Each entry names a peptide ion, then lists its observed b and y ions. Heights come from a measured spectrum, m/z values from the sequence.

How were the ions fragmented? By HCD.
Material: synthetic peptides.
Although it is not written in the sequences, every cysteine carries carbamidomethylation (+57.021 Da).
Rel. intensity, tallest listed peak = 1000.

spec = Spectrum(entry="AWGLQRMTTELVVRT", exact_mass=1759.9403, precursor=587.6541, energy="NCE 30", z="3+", masses=np.array([120.066, 258.124, 276.167, 315.145, 375.235, 428.229, 474.303, 587.388, 603.337, 667.366, 716.430, 723.909, 752.419, 817.478, 845.459, 918.525, 1174.567]), heights=np.array([26, 155, 11, 34, 51, 9, 72, 70, 24, 95, 36, 75, 1000, 35, 32, 15, 12]), ion=["y1", "b2", "y2", "b3", "y3", "b4", "y4", "y5", "y10++", "y11++", "y6", "y12++", "y13++", "y7", "y14++", "y8", "b10"])

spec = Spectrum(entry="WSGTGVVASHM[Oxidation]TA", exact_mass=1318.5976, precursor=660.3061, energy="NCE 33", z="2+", masses=np.array([191.103, 274.119, 331.140, 338.138, 432.188, 475.197, 562.229, 588.278, 633.266, 732.334, 888.424, 982.474, 989.472, 1046.494, 1133.526]), heights=np.array([89, 526, 86, 237, 115, 741, 667, 214, 915, 1000, 501, 430, 244, 619, 510]), ion=["y2", "b2", "b3", "y3", "b4", "y4", "y5", "b6", "y6", "y7", "y9", "b10", "y10", "y11", "y12"])

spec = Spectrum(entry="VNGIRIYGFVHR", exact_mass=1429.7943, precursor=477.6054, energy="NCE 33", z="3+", masses=np.array([136.074, 156.593, 175.119, 206.127, 214.119, 271.140, 279.661, 308.172, 312.178, 327.208, 389.703, 411.246, 524.296, 540.325, 558.315, 580.838, 609.349, 615.336, 653.409, 666.370, 778.399, 816.473, 873.494, 891.484, 1020.562]), heights=np.array([220, 13, 303, 22, 59, 15, 15, 21, 48, 61, 7, 85, 65, 18, 36, 35, 666, 122, 14, 1000, 56, 7, 15, 28, 24]), ion=["imm. Y", "y2++", "y1", "y3++", "b2", "b3", "y4++", "y5++", "y2", "b6++", "y6++", "y3", "y8++", "b5", "y4", "y9++", "y10++", "y5", "b6", "y11++", "y6", "b7", "b8", "y7", "b9"])

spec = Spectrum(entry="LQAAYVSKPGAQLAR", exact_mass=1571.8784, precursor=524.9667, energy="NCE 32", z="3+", masses=np.array([175.119, 242.150, 313.187, 356.709, 359.240, 420.756, 464.272, 513.806, 595.338, 615.357, 630.857, 666.375, 712.410, 730.404, 840.505, 927.537, 1026.605]), heights=np.array([72, 393, 146, 132, 19, 68, 128, 145, 142, 58, 163, 572, 1000, 60, 65, 248, 33]), ion=["y1", "b2", "b3", "y7++", "y3", "y8++", "y9++", "y10++", "y11++", "y6", "y12++", "y13++", "y7", "y14++", "y8", "y9", "y10"])